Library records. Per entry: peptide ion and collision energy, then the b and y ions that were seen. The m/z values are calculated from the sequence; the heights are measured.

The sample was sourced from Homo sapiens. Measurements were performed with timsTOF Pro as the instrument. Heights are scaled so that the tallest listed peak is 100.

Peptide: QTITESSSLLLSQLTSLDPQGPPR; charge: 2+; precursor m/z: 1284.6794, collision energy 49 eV
369.224/66 <y3>
426.246/60 <y4>
444.245/20 <b4>
573.288/66 <b5>
651.357/100 <y6>
660.320/26 <b6>
747.352/47 <b7>
766.384/78 <y7>
834.384/25 <b8>
879.468/12 <y8>
947.468/43 <b9>
966.500/69 <y9>
1060.552/58 <b10>
1067.548/51 <y10>
1173.636/57 <b11>
1180.632/44 <y11>
1260.668/45 <b12>
1395.723/56 <y13>
1501.811/10 <b14>
1508.807/21 <y14>
1602.859/22 <b15>
1621.891/9 <y15>

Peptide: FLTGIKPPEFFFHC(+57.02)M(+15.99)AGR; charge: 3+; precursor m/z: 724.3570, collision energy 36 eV
261.160/53 <b2>
303.178/17 <y3>
374.155/37 <y6 2+>
379.234/32 <b7 2+>
419.229/41 <b4>
447.689/28 <y7 2+>
450.213/31 <y4>
521.223/12 <y8 2+>
532.313/36 <b5>
565.816/32 <b10 2+>
594.758/41 <y9 2+>
610.244/60 <y5>
660.408/15 <b6>
707.805/36 <y11 2+>
712.884/28 <b12 2+>
747.302/46 <y6>
756.332/100 <y12 2+>
820.379/31 <y13 2+>
861.429/15 <b14 2+>
876.921/16 <y14 2+>
894.371/18 <y7>
905.432/12 <y15 2+>
955.956/30 <y16 2+>
983.556/23 <b9>
998.976/32 <b17 2+>
1012.498/23 <y17 2+>
1041.439/11 <y8>
1130.625/5 <b10>
1188.508/24 <y9>
1277.693/22 <b11>
1414.603/21 <y11>

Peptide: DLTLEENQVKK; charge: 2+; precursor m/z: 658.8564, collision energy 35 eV
229.118/43 <b2>
275.208/100 <y2>
330.166/48 <b3>
374.276/6 <y3>
443.250/6 <b4>
502.335/34 <y4>
572.293/28 <b5>
616.378/50 <y5>
701.335/15 <b6>
745.420/57 <y6>
815.378/5 <b7>
874.463/55 <y7>
943.437/18 <b8>
987.547/51 <y8>
1042.505/18 <b9>
1088.595/57 <y9>

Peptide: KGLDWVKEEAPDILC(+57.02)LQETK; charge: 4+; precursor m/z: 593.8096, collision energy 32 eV
248.160/24 <y2>
299.208/28 <b3>
377.203/12 <y3>
414.235/17 <b4>
414.242/56 <b7 2+>
446.234/36 <y7 2+>
505.262/56 <y4>
543.285/25 <b9 2+>
578.803/67 <b10 2+>
600.314/22 <b5>
618.346/54 <y5>
627.330/17 <b11 2+>
644.334/5 <y11 2+>
684.843/92 <b12 2+>
699.382/100 <b6>
741.385/49 <b13 2+>
778.376/82 <y6>
797.927/38 <b14 2+>
827.477/30 <b7>
877.943/15 <b15 2+>
891.460/81 <y7>
956.520/61 <b8>
1119.571/16 <y9>
1156.600/33 <b10>

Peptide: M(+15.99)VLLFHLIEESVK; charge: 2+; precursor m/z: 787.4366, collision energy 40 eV
246.181/68 <y2>
247.111/75 <b2>
333.213/51 <y3>
360.195/99 <b3>
462.256/39 <y4>
473.279/43 <b4>
591.298/39 <y5>
620.348/23 <b5>
704.383/100 <y6>
757.407/43 <b6>
817.467/55 <y7>
870.491/36 <b7>
954.525/35 <y8>
983.575/27 <b8>
1101.594/55 <y9>
1214.678/21 <y10>
1241.660/36 <b10>
1327.762/10 <y11>

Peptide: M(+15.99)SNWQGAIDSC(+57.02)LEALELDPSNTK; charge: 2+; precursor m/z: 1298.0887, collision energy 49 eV
235.075/74 <b2>
248.160/51 <y2>
362.203/77 <y3>
449.235/63 <y4>
535.197/46 <b4>
546.288/87 <y5>
661.315/91 <y6>
663.255/100 <b5>
720.277/52 <b6>
774.399/95 <y7>
791.314/77 <b7>
903.442/71 <y8>
1016.526/23 <y9>
1019.425/58 <b9>
1087.563/33 <y10>
1106.457/45 <b10>
1216.606/12 <y11>

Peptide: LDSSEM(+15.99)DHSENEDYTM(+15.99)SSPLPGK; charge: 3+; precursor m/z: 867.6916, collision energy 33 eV
229.118/31 <b2>
301.187/100 <y3>
316.150/28 <b3>
414.271/22 <y4>
467.239/69 <y9 2+>
511.324/34 <y5>
548.771/60 <y10 2+>
598.356/54 <y6>
685.388/46 <y7>
695.757/51 <b12 2+>
753.270/60 <b13 2+>
832.423/36 <y8>
834.802/41 <b14 2+>
885.326/47 <b15 2+>
904.394/34 <y16 2+>
931.346/28 <b8>
933.471/18 <y9>
1035.425/8 <y18 2+>
1150.944/38 <b20 2+>
1186.978/8 <y21 2+>

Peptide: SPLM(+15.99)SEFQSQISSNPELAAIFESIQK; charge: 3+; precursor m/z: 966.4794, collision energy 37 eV
388.255/55 <y3>
445.212/88 <b4>
475.287/94 <y4>
532.244/54 <b5>
604.330/54 <y5>
661.286/80 <b6>
673.372/100 <y12 2+>
730.393/72 <y13 2+>
751.398/59 <y6>
808.355/59 <b7>
864.483/46 <y7>
935.520/33 <y8>
936.413/70 <b8>
1006.557/29 <y9>
1119.076/51 <y20 2+>
1119.641/32 <y10>
1151.504/44 <b10>
1264.588/43 <b11>
1345.736/30 <y12>

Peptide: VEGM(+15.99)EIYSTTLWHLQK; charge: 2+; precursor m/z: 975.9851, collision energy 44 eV
388.255/22 <y3>
433.175/61 <b4>
525.314/100 <y4>
562.218/46 <b5>
675.302/58 <b6>
824.478/49 <y6>
838.365/46 <b7>
925.525/13 <y7>
1026.573/20 <y8>
1113.605/41 <y9>
1276.668/19 <y10>